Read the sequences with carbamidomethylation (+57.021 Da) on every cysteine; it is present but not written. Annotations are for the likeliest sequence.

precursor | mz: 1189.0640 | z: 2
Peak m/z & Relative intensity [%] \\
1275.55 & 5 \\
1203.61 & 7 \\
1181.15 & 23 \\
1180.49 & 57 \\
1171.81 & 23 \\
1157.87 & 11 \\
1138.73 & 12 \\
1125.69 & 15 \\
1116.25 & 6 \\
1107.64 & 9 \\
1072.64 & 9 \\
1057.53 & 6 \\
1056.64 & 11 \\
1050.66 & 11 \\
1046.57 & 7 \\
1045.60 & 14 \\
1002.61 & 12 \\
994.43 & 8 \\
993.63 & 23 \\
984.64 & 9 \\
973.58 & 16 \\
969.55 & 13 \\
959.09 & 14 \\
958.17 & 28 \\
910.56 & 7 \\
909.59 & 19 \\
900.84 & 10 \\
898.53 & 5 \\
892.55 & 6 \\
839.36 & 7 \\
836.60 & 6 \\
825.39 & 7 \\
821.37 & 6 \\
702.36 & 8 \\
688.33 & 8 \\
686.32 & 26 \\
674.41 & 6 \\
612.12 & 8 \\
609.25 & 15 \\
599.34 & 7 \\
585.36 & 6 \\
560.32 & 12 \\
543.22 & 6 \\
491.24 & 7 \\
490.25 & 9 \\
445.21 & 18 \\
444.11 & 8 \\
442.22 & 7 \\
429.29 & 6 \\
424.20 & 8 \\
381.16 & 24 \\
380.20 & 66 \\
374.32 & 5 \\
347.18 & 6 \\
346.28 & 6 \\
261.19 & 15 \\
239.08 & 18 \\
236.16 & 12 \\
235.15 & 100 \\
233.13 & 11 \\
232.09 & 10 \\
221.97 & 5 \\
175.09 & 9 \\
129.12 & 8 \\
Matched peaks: 129.12 (y1-H2O), 235.15 (b2), 261.19 (y2), 374.32 (y3), 380.20 (b3-H2O), 381.16 (b3-H2O 13C), 445.21 (y4), 543.22 (y5-NH3), 560.32 (y5), 599.34 (a6), 609.25 (b6-H2O), 821.37 (b8-H2O), 825.39 (y7), 839.36 (b8), 909.59 (b17(2+)), 969.55 (y9), 1002.61 (b9 or b19(2+)), 1056.64 (y10), 1057.53 (y10 13C), 1180.49 (parent-H2O(2+)), 1203.61 (y11)
Sequence: HPYGGDLVYTAFSGSHQDAINK
Confidence in the match: very high
Formula: C106H153N29O34; Calculated mass: 2376.1135 Da; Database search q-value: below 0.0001; Protein match: 2-isopropylmalate synthase (leuA, I7GGA0); Species: Mycolicibacterium smegmatis; Observed mass: 2376.113 Da

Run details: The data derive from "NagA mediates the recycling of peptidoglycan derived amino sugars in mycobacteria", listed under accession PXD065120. The biological source of the sample is Mycolicibacterium smegmatis. The digestion used trypsin. The measurements were made on Orbitrap Fusion. Fragments were measured at unit resolution, so match them within 0.5 m/z.